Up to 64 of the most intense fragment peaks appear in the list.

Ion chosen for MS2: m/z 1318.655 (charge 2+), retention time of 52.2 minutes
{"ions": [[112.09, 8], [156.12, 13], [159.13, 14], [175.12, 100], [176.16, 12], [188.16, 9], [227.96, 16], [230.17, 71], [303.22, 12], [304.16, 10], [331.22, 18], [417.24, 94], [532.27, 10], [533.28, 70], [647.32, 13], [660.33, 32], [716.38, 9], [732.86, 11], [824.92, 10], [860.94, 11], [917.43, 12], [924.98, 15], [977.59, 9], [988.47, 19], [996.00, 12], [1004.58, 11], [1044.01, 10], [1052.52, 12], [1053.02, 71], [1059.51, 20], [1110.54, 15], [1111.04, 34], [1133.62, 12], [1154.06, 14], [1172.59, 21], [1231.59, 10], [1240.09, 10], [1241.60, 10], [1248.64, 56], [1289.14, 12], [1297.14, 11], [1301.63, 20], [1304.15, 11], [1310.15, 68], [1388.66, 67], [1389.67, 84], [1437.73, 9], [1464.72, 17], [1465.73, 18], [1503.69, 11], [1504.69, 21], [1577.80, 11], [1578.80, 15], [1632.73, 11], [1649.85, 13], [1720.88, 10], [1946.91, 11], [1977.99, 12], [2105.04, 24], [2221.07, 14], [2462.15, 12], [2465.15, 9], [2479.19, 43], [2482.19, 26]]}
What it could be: {"[+229.1629]-TSDNK[+229.1629]EDSELAAQEQDLER": "99%"}
Modified residues: a TMT 6/10/11-plex tag on the N-terminus and a TMT 6/10/11-plex tag on K5 | Backbone bonds with an ion: 16 of 18
Fragment assignments: 175.12: y1, 304.16: y2, 417.24: y3, 532.27: y4, 660.33: y5, 917.43: y7, 988.47: y8, 1059.51: y9, 1172.59: y10, 1301.63: y11, 1388.66: y12, 1503.69: y13, 1632.73: y14, 1052.52: y16²⁺, 331.22: b1, 533.28: b3, 647.32: b4, 1004.58: b5, 1133.62: b6, 1248.64: b7, 1464.72: b9, 732.86: b9²⁺, 1577.80: b10, 824.92: b11²⁺, 2105.04: b15, 1053.02: b15²⁺, 1110.54: b16²⁺, 1231.59: b18²⁺, 1044.01: b15-H2O²⁺, 303.22: a1, 1310.15: precursor-NH3²⁺, 716.38: internal DNK[+229.1629]E, 112.09: R-NH3 immonium, 230.17: tag ion, 1111.04: b16²⁺ M+1, 1389.67: y12 M+1, 1465.73: b9 M+1, 1504.69: y13 M+1, 1578.80: b10 M+1

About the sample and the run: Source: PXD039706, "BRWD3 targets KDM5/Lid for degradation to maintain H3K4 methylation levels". Source species: Drosophila melanogaster. Sample conditions: material: embryos; time: 18-24 h after egg laying; extract: anti-HA immunoprecipitation; mixed conditions: BRWD3-HA IP and Oregon-R control IP, 3 replicates each. The digest was prepared with trypsin. Tandem mass spectra were obtained on Orbitrap Fusion by means of HCD fragmentation.